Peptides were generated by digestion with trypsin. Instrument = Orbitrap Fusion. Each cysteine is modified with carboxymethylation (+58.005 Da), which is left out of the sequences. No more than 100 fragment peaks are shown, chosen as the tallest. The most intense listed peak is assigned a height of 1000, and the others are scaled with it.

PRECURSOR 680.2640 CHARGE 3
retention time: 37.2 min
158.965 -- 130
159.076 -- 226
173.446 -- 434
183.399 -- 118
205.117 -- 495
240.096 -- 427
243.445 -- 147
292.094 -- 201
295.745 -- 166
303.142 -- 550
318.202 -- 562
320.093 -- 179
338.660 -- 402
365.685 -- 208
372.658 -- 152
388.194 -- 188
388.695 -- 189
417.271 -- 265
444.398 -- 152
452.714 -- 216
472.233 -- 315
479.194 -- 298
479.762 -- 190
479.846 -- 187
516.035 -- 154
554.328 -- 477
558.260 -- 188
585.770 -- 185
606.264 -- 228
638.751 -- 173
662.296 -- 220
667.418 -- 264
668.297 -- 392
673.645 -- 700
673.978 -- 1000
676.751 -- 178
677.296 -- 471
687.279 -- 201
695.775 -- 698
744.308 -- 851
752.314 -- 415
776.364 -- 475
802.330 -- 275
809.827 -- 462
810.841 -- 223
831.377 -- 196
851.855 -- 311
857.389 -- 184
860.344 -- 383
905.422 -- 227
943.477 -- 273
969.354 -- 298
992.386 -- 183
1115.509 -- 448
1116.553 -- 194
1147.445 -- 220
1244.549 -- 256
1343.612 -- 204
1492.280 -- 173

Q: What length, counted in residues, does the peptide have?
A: Its length is 18 residues.

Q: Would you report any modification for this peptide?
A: None to report.

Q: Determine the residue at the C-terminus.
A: Lysine, i.e. K.

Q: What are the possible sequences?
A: TGCTDINECEIGAHNCGK
Chance of being right: 0.99

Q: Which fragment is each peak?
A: 159.076 b2+, 240.096 y4++, 292.094 a3+, 320.093 b3+, 372.658 y7++, 479.194 y4+, 638.751 y11++, 687.279 y6+, 695.775 y12++, 744.308 y7+, 752.314 y13++, 809.827 y14++, 851.855 y15-NH3++, 857.389 y8+, 860.344 y15++, 969.354 y17++, 1147.445 y10+

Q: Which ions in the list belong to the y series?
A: y4, y6, y7, y8, y10, y11, y12, y13, y14, y15 and y17.

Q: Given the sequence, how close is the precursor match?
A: Error -0.6 ppm vs. calculated m/z 680.2644.